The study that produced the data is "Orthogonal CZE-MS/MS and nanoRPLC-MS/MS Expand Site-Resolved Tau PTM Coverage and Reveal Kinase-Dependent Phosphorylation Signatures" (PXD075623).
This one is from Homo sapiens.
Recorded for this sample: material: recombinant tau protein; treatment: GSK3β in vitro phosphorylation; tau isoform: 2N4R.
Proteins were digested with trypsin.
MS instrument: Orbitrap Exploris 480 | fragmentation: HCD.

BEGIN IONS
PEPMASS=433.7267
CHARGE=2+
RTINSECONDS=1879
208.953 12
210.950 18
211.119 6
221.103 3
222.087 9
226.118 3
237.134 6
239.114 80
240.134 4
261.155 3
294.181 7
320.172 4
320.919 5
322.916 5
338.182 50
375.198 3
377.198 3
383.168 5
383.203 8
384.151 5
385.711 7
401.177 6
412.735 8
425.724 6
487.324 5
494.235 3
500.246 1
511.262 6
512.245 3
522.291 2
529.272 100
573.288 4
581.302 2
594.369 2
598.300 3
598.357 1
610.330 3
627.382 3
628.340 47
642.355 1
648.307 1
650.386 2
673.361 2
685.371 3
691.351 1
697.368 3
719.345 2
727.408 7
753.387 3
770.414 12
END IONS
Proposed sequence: THVPGGGNK
Reliability: 99%
Lower-ranked matches: none close
Calculated monoisotopic mass: 865.4406 Da
Mass error: -2.0 ppm
Backbone bonds with an ion: 5 of 8
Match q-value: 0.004
Specificity: one end was not made by the enzyme
Stretches of unproven order: P4-G5, N8-K9
Ions assigned: y2 (261.155), y4 (375.198), y6 (529.272), y7 (628.340), y8²⁺ (383.203), b2 (239.114), b3 (338.182), y6-NH3 (512.245), b2-H2O (221.103), b3-H2O (320.172), a2 (211.119), HV internal (237.134), PGGGN internal (383.168)